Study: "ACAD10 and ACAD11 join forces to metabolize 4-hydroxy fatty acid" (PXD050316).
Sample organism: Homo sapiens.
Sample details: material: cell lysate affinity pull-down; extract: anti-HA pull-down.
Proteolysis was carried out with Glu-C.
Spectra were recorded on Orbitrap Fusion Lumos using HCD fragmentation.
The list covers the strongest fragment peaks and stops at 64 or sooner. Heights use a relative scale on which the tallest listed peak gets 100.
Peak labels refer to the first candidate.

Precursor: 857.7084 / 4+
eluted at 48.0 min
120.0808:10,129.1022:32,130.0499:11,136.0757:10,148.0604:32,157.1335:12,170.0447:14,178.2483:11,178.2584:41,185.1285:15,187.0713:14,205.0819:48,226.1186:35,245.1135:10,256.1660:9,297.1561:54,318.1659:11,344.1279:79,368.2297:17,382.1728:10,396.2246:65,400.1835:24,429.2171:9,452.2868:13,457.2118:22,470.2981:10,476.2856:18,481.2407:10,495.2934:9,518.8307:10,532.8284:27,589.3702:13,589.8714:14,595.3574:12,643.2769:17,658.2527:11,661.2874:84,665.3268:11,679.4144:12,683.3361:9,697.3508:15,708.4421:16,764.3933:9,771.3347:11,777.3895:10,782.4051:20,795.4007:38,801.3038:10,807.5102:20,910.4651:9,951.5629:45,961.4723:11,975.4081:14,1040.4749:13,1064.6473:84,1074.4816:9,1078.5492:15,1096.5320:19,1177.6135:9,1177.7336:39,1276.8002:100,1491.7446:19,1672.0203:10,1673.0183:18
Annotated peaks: b13 at 1276.8002, b11 at 1064.6473, y6 at 661.2874, int. PMD at 344.1279, int. VPQA at 396.2246, int. PQA at 297.1561, y2 at 205.0819, b10 at 951.5629, b12 at 1177.7336, int. PQ at 226.1186, y1 at 148.0604, b11++ at 532.8284, int. PSSQ at 400.1835, int. PMDL at 457.2118, b10++ at 476.2856, b17 M+1 at 1673.0183, y6-H2O at 643.2769, b2 at 185.1285, b12++ M+1 at 589.8714, y2-H2O at 187.0713, y10 at 975.4081, b5-H2O at 452.2868, b12++ at 589.3702, a2 at 157.1335, y3 at 318.1659, y1-H2O at 130.0499, b17 at 1672.0203, b5 at 470.2981, y11 at 1074.4816, b3 at 256.1660
Leading candidate: ALATLKPQAGLIVPQAVPSSQPSVVGAGEPMDLGE
Match confidence: fairly confident
Calculated mass: 3426.8069 Da
Precursor mass error: -0.7 ppm
Bonds covered: 14 of 34
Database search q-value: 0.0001
From protein: Pre-mRNA-processing factor 19 (PRPF19, Q9UMS4)
Position in protein: 130-164
Species: Homo sapiens
Neutral mass: 3426.804 Da
Order not fixed by the main ion series: A1-L2, T4-L5, K6-G10, P14-V17, P18-V24, G26-E29, P30-D32